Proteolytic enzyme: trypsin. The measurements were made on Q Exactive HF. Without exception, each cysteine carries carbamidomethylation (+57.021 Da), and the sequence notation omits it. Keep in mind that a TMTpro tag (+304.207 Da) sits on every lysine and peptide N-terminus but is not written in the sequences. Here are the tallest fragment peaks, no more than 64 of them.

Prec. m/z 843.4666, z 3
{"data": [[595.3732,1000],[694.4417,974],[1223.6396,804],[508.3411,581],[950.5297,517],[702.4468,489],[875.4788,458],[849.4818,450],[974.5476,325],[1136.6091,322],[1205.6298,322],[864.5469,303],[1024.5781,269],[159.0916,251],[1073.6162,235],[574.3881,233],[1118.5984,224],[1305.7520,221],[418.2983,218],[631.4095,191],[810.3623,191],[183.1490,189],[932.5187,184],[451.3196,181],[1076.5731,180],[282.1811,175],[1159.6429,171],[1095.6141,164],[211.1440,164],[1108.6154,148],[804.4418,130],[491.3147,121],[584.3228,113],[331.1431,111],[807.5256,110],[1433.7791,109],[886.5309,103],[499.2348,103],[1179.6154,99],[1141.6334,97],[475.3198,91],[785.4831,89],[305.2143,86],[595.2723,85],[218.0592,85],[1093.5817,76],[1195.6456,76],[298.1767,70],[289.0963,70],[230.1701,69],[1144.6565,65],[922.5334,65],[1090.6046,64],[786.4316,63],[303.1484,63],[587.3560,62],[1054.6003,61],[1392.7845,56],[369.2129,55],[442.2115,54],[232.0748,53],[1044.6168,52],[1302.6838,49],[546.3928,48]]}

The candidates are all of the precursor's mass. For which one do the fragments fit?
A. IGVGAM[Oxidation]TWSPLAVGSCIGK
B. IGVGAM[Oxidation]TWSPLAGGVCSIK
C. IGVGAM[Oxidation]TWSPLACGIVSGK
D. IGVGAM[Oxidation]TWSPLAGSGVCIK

C, peptide IGVGAM[Oxidation]TWSPLACGIVSGK. Matched b and y ions per candidate: 16 for A, 15 for B, 20 for C and 15 for D.

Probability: 0.99
What each peak is: y1 451.3196; y2 508.3411; y3 595.3732; y4 694.4417; y5 807.5256; y6 864.5469; y7 1024.5781; y8 1095.6141; y10 1305.7520; y11 1392.7845; b1 418.2983; b2 475.3198; b3 574.3881; b4 631.4095; b5 702.4468; b6 849.4818; b7 950.5297; b8 1136.6091; b9 1223.6396; b11 1433.7791; y2-NH3 491.3147; b6-CH4SO 785.4831; b7-CH4SO 886.5309; b7-H2O 932.5187; b8-H2O 1118.5984; b9-CH4SO 1159.6429; b9-H2O 1205.6298; b10-H2O 1302.6838; a3 546.3928; a7 922.5334; a8 1108.6154; a9 1195.6456; int(PL-CO) 183.1490; int(PL) 211.1440; int(CG) 218.0592; int(AC) 232.0748; int(PLA) 282.1811; int(ACG) 289.0963; int(SPL) 298.1767; int(CGI) 331.1431; int(SPLA) 369.2129; int(PLAC) 442.2115; int(PLACG) 499.2348; imm(W) 159.0916; whole tag 305.2143